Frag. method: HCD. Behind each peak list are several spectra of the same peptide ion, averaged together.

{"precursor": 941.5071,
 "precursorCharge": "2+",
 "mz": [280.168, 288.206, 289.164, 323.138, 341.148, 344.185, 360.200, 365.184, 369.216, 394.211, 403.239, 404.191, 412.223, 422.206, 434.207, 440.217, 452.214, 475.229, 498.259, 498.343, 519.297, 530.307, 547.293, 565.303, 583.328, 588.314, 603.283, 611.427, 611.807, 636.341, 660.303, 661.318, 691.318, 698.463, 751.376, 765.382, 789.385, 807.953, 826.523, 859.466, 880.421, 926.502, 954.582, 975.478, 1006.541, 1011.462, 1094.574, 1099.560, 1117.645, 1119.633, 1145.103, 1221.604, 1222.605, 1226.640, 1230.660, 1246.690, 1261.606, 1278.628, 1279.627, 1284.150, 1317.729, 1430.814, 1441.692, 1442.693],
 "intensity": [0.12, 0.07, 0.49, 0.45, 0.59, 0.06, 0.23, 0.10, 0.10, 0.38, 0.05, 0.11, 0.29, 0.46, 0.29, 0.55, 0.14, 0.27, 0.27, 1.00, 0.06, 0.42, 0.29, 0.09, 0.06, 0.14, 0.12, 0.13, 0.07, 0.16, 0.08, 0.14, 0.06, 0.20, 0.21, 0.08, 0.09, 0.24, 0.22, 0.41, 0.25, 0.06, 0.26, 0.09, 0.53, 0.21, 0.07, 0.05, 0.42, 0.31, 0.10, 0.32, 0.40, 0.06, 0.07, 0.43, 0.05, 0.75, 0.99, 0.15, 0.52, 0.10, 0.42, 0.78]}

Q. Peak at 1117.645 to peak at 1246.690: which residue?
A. The observed gap, 129.045, agrees with the residue mass of glutamate (E), 129.043.

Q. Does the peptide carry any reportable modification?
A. Yes. Reportable: cyclisation to pyroglutamate on Q1.

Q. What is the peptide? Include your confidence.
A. Q[Gln->pyro-Glu]GVPSLAEYQQSLPLLR
Assignment confidence: almost certain, 99%

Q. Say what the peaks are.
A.
y2 288.21
y4 498.34
y5 611.43
y6 698.46
y7 826.52
y8 954.58
y9 1117.65
y10 1246.69
y11 1317.73
y12 1430.81
y14^2 807.95
b4 365.18
b5 452.21
b6 565.30
b7 636.34
b8 765.38
b5-18 434.21
b6-18 547.29
internal PSLA 369.22
internal PSLAE 498.26
internal PSLAEY 661.32

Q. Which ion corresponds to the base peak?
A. m/z 498.343, ion y4, the last 4 residues (PLLR), charge 1+.